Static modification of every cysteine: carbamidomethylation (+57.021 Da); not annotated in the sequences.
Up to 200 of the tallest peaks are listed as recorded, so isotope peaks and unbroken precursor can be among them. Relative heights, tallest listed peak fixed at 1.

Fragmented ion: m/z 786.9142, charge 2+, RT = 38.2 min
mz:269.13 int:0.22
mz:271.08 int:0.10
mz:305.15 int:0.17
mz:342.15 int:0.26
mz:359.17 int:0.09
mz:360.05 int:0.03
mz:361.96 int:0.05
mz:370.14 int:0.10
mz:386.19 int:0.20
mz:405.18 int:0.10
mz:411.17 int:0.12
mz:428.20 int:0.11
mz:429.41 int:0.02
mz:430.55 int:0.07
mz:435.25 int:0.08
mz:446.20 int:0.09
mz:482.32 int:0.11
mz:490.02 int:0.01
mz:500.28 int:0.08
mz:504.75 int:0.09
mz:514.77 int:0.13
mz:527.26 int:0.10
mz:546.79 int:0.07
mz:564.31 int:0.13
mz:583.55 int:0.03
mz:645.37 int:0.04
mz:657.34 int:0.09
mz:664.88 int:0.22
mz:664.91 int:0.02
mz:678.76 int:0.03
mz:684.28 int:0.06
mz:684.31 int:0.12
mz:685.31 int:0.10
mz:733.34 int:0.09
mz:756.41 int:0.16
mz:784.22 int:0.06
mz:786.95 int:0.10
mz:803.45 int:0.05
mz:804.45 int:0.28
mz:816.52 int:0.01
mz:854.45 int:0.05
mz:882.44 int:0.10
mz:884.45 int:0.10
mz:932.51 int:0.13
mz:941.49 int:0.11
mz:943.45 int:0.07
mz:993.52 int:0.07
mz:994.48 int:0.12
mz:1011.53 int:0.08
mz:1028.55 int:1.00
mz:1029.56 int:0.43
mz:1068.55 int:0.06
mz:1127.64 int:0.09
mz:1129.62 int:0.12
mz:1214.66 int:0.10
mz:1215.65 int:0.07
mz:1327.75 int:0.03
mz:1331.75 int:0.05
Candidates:
#1 NMLSVPQGTYHVVK, very high
Modifications: none
Theoretical neutral mass: 1571.8130 Da
Precursor error: +0.5 ppm
Matched intensity: 38%
Backbone bonds with an ion: 7 of 13
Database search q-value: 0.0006
Measured neutral mass: 1571.814 Da
Explained peaks:
* 342.15 = b3-NH3
* 359.17 = b3
* 428.20 = b4-H2O
* 446.20 = b4
* 482.32 = y4
* 514.77 = y9 2+
* 527.26 = b5-H2O
* 564.31 = y10 2+
* 645.37 = y5
* 684.31 = internal PQGTYH
* 803.45 = y7
* 1011.53 = y9-NH3
* 1028.55 = y9
* 1127.64 = y10
* 1214.66 = y11
* 1327.75 = y12

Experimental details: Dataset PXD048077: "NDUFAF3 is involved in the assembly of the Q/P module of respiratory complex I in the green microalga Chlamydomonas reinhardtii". This one is from Chlamydomonas reinhardtii. Purified mitochondria lysed in DDM/Triton buffer; FLAG or Protein G (anti-TYKY) immunoprecipitation; eluates reduced, alkylated, trypsin digested; nanoElute 2 on Aurora C18 column, 70 min gradient, TIMS-TOF Pro 2, DDA. Recorded for this sample: material: purified mitochondria; extract: immunoprecipitation eluate. The peptides come from proteins digested with trypsin. Instrument: Q Exactive.